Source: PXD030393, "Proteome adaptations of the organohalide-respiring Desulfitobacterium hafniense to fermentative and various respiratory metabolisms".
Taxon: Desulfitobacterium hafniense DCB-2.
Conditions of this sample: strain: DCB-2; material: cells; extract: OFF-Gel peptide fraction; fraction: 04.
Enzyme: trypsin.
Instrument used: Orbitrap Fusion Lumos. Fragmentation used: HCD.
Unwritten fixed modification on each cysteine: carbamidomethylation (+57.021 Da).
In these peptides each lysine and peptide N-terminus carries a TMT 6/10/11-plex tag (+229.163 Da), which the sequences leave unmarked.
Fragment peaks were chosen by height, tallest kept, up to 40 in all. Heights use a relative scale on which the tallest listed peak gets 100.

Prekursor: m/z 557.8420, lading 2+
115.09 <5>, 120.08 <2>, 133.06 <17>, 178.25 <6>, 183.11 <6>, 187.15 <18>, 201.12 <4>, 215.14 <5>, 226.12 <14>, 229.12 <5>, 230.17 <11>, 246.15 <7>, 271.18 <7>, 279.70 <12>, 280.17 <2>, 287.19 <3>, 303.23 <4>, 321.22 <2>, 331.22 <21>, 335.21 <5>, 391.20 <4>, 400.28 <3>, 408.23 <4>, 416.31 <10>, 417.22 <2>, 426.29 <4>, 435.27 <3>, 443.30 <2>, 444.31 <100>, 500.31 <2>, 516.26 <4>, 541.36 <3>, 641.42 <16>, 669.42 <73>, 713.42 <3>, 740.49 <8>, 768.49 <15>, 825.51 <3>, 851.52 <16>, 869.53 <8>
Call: TLPQVTLN (very strong)
Modified residues: only the fixed ones
Calculated monoisotopic mass: 1113.6597 Da
Precursor mass error: +8.8 ppm
Bond coverage: 7 of 7
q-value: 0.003
Protein match: Ig domain protein group 2 domain protein (Dhaf_4476, B8FWI0)
Protein positions: 335-342
Observed mass: 1113.669 Da
Specificity: one end was not made by the enzyme
Residues whose order the peaks leave open: none
Annotated peaks: 133.06 y1, 183.11 internal VT-H2O, 187.15 internal TL-CO, 201.12 internal VT, 215.14 internal TL, 226.12 internal PQ, 229.12 y2-NH3, 230.17 tag ion, 246.15 y2, 303.23 a1, 331.22 b1, 416.31 a2, 426.29 b2-H2O, 444.31 b2, 541.36 b3, 641.42 a4, 669.42 b4, 740.49 a5, 768.49 b5, 851.52 b6-H2O, 869.53 b6